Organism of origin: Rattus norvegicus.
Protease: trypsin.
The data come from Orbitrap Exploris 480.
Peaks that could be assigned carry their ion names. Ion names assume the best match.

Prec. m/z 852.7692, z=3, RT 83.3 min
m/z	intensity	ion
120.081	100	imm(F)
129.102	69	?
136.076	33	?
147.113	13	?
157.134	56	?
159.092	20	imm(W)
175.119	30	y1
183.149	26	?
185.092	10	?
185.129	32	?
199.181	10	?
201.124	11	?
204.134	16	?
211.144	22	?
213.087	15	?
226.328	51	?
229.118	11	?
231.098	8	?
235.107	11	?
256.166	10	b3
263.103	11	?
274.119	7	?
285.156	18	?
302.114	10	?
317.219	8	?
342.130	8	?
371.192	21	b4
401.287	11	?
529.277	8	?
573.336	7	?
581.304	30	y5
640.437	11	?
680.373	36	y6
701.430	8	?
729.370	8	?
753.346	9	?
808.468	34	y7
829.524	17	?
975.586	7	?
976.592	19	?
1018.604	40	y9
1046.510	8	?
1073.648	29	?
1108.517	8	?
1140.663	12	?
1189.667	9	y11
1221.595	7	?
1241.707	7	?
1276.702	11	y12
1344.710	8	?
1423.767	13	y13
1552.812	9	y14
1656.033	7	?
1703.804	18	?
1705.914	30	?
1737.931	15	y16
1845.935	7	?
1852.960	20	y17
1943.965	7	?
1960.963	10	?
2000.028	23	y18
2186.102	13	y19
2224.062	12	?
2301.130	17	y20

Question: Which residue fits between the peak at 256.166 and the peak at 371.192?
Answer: The two peaks differ by 115.026; this matches aspartate (D), residue mass 115.027.

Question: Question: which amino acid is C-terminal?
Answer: R = arginine.

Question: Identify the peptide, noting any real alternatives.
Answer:
  AAIDWFDGKEFSGNPIKVSFATR, probability 99%

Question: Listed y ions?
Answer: y1, y5, y6, y7, y9, y11, y12, y13, y14, y16, y17, y18, y19 and y20.

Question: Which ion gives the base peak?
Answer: The peak at m/z 120.081 comes from imm(F), that is, the immonium ion of phenylalanine.